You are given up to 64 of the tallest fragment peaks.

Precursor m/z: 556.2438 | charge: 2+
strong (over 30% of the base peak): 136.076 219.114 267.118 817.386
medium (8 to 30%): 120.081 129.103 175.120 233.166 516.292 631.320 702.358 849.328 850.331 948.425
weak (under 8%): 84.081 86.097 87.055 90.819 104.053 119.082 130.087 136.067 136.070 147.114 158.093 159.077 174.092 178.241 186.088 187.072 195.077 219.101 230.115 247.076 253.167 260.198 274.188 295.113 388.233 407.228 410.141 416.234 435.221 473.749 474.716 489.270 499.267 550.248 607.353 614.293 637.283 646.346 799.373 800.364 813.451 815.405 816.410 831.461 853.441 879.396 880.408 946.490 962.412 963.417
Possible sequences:
- YMDADQNVR, 99%
Modified residues: none | Chemical formula: C45H70N14O17S | Precursor mass error: -3.0 ppm | Bonds covered: 8 of 8 | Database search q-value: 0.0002 | Stretches of unproven order: none
Marked peaks: y1 = 175.120, y2 = 274.188, y3 = 388.233, y4 = 516.292, y5 = 631.320, y6 = 702.358, y7 = 817.386, y8 = 948.425, y8^2 = 474.716, b2 = 295.113, b3 = 410.141, y1-17 = 158.093, y4-17 = 499.267, y5-17 = 614.293, y7-18 = 799.373, y7-17 = 800.364, a2 = 267.118, int(DA-28) = 159.077, int(DA) = 187.072, int(MD) = 247.076, Imm-N = 87.055, Imm-M = 104.053, Imm-Y = 136.076

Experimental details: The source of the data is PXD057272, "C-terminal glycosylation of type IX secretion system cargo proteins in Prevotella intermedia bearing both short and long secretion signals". Species sampled: Prevotella intermedia ATCC 25611 = DSM 20706. Sample conditions: strain: ATCC 25611; medium: brain-heart infusion and tryptic soy broth with hemin, vitamin K and cysteine; time: 24 h growth. The peptides result from digestion with trypsin. The fragmentation method was HCD, and the measurements were made on Orbitrap Fusion Lumos.